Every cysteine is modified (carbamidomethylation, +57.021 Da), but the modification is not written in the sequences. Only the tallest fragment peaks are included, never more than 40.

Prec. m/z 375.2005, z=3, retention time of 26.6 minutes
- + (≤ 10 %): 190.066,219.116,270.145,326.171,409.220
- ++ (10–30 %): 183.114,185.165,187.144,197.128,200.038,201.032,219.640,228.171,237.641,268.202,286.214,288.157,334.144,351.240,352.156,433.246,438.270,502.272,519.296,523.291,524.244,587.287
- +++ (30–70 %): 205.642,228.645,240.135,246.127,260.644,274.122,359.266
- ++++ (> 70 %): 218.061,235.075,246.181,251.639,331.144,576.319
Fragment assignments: y2 (246.18) | y3 (359.27) | y4 (519.30) | y5 (576.32) | b2 (235.08) | b3 (334.14) | y2-H2O (228.17) | y4-NH3 (502.27) | y4-NH3 2+ (251.64) | b3-CH4SO (270.15) | b6-H2O (587.29) | int LGC (331.14)
Proposed sequence: SM[Oxidation]VTLGCLVK (99%)
Mods: oxidation on M2
Bond coverage: 6 of 9
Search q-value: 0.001
Observed mass: 1122.580 Da
Cleavage: one end was not made by the enzyme
Residues the ladder does not order: S1-M2, T4-L5, V9-K10

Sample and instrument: The peptides result from digestion with trypsin. Measured on Q Exactive (HCD).